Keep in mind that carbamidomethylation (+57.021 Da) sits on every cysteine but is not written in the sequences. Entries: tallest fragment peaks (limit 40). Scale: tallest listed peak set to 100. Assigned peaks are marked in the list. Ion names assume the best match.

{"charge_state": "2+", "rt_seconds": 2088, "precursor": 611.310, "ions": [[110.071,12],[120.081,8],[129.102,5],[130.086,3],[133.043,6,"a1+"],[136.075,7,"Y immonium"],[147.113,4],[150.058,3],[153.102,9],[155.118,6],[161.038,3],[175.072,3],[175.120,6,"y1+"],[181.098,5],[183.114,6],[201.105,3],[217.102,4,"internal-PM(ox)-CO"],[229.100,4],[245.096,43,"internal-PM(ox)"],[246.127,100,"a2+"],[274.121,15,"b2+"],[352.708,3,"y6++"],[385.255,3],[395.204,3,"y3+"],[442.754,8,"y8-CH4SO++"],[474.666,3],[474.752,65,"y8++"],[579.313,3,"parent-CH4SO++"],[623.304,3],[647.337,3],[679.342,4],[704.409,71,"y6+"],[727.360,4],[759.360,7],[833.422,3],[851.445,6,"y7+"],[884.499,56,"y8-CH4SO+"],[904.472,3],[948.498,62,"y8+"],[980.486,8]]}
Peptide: CIPM(ox)PVIGYR - 99%
Modifications: oxidation on M4; Molecular formula: C54H88N14O14S2; Bond coverage: 5 of 9; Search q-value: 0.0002; Neutral mass: 1220.605 Da; Order taken from the database: C1-I2, P5-I7, G8-Y9

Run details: Sampled organism(s): Scophthalmus maximus. Sample details: material: liver lipid droplets; time: 48 hours post-injection; treatment: PBS injection (control). Peptides were generated by digestion with trypsin. How were the spectra acquired? On Q Exactive HF, using HCD.